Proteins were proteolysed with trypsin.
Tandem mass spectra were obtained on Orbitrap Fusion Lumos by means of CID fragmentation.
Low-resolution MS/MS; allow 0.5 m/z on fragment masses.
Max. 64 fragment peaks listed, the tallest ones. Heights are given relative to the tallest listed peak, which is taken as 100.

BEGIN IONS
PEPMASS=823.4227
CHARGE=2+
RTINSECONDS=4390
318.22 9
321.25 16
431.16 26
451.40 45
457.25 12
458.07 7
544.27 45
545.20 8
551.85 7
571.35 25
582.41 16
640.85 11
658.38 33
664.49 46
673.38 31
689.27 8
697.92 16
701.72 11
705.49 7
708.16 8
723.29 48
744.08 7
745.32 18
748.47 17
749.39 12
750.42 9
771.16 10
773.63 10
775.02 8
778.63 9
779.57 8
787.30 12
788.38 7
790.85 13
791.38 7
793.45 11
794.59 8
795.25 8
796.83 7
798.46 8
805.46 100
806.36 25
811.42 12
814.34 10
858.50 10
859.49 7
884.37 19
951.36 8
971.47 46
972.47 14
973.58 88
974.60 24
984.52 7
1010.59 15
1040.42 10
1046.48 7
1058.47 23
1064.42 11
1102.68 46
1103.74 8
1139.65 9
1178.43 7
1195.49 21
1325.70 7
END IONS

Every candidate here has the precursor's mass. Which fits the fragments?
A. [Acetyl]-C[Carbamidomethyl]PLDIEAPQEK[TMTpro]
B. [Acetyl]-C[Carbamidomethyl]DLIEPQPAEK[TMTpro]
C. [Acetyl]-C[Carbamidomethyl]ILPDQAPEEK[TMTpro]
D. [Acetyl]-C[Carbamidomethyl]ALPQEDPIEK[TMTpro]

Candidate B.

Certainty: 98%
Peak annotations:
973.58	y6
1102.68	y7
544.27	b4
451.40	y1
673.38	b5
431.16	b3
974.60	y6 isotope
1195.49	b10
748.47	y4
858.50	y5-H2O
814.34	precursor-H2O++
318.22	b2
1103.74	y7 isotope
545.20	b4 isotope
1178.43	b10-NH3
551.85	y7++